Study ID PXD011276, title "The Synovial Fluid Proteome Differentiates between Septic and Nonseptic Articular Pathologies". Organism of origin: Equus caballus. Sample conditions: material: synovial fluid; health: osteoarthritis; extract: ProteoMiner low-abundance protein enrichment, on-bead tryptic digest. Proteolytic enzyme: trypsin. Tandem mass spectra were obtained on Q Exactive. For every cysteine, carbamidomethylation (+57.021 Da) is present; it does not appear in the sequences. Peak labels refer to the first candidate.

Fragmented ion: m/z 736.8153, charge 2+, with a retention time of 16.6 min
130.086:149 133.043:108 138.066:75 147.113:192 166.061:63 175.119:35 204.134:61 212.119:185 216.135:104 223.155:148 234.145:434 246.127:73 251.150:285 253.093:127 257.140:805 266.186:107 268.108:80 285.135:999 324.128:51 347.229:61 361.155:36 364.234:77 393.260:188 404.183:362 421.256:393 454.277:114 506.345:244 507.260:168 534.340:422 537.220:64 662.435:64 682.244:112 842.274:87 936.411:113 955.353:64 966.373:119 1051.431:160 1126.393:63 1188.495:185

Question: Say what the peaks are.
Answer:
| m/z | ion |
|---|---|
| 285.14 | b2 |
| 257.14 | a2 |
| 234.15 | y2 |
| 404.18 | b3-18 |
| 147.11 | y1 |
| 1188.50 | y10 |
| 507.26 | y4 |
| 1051.43 | y9 |
| 130.09 | y1-17 |
| 253.09 | int. HD |
| 966.37 | b8 |
| 936.41 | y8 |
| 133.04 | C(cam) immonium |
| 216.14 | y2-18 |
| 537.22 | b4 |
| 1126.39 | b9 |
| 347.23 | y3 |
| 324.13 | int. HDA |
| 361.16 | int. CIS |

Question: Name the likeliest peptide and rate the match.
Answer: HFHDANEDCISK
Chance of being right: 99%